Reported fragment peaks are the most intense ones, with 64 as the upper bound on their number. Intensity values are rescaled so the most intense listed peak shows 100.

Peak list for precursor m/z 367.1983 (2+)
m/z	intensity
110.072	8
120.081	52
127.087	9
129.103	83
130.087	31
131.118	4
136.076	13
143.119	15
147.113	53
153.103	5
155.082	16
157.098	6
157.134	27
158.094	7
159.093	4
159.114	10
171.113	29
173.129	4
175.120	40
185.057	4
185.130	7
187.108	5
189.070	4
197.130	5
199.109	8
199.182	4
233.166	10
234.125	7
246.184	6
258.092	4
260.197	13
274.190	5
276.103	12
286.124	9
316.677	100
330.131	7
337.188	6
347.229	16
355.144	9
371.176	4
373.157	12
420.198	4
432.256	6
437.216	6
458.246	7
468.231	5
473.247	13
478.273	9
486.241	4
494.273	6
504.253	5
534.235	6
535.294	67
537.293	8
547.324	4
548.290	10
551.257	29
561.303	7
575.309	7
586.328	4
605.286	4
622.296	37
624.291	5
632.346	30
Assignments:
- y1 +K, 147.11
- y2 +L, 260.20
- y3 +S, 347.23
- y4 +M, 478.27
- y5 +G, 535.29
- y6 +P, 632.35
- y6 2+, 316.68
- b2 +TP, 199.11
- y1-H2O, 129.10
- y1-NH3, 130.09
- a2, 171.11
- internal GMS-H2O, 258.09
- internal GMS, 276.10
- internal PGM, 286.12
- internal PGMS, 373.16
- internal PGMSL, 486.24
Plausible peptides: {"TPGMSLK": "99%"}
Mods: none
Chemical formula: C31H56N8O10S
Error: -2.7 ppm
Bonds covered: 6 of 6
Order not fixed by the main ion series: none

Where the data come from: Digest: trypsin. Ions fragmented via HCD.